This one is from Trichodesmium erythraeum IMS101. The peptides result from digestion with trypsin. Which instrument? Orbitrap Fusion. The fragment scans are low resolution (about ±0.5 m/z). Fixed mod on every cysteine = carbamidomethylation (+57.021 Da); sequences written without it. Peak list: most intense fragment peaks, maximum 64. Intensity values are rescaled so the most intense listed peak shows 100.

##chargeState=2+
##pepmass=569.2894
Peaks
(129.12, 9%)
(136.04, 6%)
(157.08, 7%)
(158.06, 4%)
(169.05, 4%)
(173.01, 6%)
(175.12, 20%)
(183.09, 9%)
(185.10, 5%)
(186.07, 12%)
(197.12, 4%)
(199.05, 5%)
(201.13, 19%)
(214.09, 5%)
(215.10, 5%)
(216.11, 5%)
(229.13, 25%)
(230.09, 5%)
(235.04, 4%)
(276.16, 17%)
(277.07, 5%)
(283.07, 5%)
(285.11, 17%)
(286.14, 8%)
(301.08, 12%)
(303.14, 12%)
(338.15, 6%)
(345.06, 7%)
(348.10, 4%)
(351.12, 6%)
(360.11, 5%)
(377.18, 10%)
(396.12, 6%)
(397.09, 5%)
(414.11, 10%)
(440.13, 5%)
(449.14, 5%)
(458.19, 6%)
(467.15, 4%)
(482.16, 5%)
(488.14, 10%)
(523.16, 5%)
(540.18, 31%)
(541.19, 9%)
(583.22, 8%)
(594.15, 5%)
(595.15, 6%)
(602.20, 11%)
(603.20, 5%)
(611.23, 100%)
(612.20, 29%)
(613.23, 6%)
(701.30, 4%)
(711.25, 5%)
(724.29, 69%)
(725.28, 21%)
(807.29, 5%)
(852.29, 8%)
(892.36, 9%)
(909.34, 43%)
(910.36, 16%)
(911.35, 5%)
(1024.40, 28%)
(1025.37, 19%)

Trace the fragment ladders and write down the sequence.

Neutral precursor mass: 1136.564 Da, from m/z 569.2894 at charge 2+.

The y ions, taken from the C-terminus, build up from water plus a proton (19.018):
y1 175.12: +156.10 = R
y3 377.18: +202.06 = a gap that could be A + M, or D + S, or T + T
y4 540.18: +163.00 = Y
y5 611.23: +71.05 = A
y6 724.29: +113.06 = L/I
y7 852.29: +128.00 = K/Q
y8 909.34: +57.05 = G
y9 1024.40: +115.06 = D
End of the y ladder to MH+: 113.17 = L/I

b series | from N-terminus | start H+ (1.007):
b2 229.13: +228.12 = a gap that could be D + L/I, or E + V, or M + P, or N + N
b4 414.11: +184.98 = a gap that could be A + N, or G + K/Q
b(n) 892.36: +478.25 = a gap, left open
Step from the last b ion to MH+ less water: 227.20 = a gap that could be A + R, or K/Q + V, or L/I + N

The complement of y 377.18 lies 130.96 from b 892.36: M
The complement of y 175.12 lies 71.10 from b 892.36: A

The peptide in the match is LDGQIAYMAR, at 1136.565 Da by calculation. Note that the steps do not separate L from I or K from Q.

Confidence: near certain, 99%
Annotation: 175.12 y1, 377.18 y3, 540.18 y4, 611.23 y5, 724.29 y6, 852.29 y7, 909.34 y8, 1024.40 y9, 229.13 b2, 414.11 b4, 892.36 b8, 157.08 y1-H2O, 360.11 y3-NH3, 523.16 y4-NH3, 594.15 y5-NH3, 396.12 b4-H2O, 201.13 a2, 136.04 immonium Y, 541.19 y4 iso1, 612.20 y5 iso1, 725.28 y6 iso1, 910.36 y8 iso1, 1025.37 y9 iso1